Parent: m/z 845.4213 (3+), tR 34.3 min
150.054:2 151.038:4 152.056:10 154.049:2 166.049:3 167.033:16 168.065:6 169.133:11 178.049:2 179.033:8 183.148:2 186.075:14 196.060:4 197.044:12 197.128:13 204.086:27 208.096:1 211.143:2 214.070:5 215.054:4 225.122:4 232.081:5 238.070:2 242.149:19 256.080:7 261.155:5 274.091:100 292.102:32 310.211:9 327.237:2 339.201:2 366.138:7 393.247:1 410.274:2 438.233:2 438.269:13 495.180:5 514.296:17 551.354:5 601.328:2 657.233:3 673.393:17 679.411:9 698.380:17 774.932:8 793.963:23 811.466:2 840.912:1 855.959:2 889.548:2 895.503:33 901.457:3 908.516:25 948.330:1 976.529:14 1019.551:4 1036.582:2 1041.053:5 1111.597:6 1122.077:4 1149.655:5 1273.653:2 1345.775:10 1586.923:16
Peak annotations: y3 (261.155), y6 (514.296), y7 (601.328), y8 (698.380), y9 (811.466), y10 (908.516), y11 (1036.582), y12 (1149.655), y14 (1345.775), y14²⁺ (673.393), b2 (242.149), b3 (339.201), b4 (438.269), b5 (551.354), b6 (679.411), b8 (889.548), y11-NH3 (1019.551), b2-NH3 (225.122), a4 (410.274), HexNAc-2H2O oxonium (168.065), HexNAc-H2O oxonium (186.075), HexNAc oxonium (204.086), NeuAc-H2O oxonium (274.091), NeuAc oxonium (292.102), HexHexNAc oxonium (366.138), HexHexNAcNeuAc oxonium (657.233), Y0²⁺ (793.963), Y1²⁺ (895.503), Y0 (1586.923), int. PV-CO (169.133), int. PL-CO (183.148), int. PV (197.128), int. PL (211.143), int. PVL (310.211), int. PSPGV (438.233)
Match: LQPVLQPLPS[+947.3230]PGVGGK, probability 0.90
PTMs: O-linked sugar of composition HexNAc1Hex1NeuAc2 on S10
Mass error: -0.1 ppm
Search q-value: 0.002
Measured neutral mass: 2533.242 Da
Stretches of unproven order: L1-Q2, P11-V13, G14-K16

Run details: Digestion of the proteins employed trypsin. Peptide fragmentation: HCD.